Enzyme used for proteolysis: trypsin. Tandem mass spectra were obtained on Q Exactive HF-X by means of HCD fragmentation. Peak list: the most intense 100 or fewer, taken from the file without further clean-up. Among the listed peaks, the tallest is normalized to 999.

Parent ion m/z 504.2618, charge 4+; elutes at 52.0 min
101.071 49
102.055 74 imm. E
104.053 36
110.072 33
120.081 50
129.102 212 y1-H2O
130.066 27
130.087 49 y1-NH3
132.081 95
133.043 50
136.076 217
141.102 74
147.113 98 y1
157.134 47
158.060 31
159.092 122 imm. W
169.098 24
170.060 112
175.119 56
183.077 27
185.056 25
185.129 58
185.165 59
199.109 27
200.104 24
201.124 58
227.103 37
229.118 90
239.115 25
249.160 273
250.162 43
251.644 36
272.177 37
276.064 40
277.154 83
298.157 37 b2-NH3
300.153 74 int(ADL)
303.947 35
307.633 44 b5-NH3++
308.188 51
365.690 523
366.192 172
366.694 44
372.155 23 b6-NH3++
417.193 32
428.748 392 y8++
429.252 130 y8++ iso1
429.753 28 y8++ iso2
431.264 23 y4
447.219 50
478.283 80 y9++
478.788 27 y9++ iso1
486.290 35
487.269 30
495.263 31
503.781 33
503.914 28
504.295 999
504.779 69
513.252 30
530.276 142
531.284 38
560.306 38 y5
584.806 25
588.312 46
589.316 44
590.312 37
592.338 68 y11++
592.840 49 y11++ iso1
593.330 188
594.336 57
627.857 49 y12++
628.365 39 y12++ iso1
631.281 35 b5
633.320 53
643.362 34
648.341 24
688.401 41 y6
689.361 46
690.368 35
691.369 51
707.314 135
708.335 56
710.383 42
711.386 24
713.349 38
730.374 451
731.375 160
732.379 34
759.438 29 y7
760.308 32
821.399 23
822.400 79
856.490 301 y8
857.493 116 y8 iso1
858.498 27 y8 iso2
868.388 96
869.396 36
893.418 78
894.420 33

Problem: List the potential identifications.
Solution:
1. WKNSDEADLVPAKEANVK, confident, 99%
Likely also present: C[Carbamidomethyl]KQLIC[Carbamidomethyl]DPSYVK, charge 3, m/z 504.25; its peaks: b3 417.193, b4 530.276, y5 593.330, b5 643.362, y7 868.388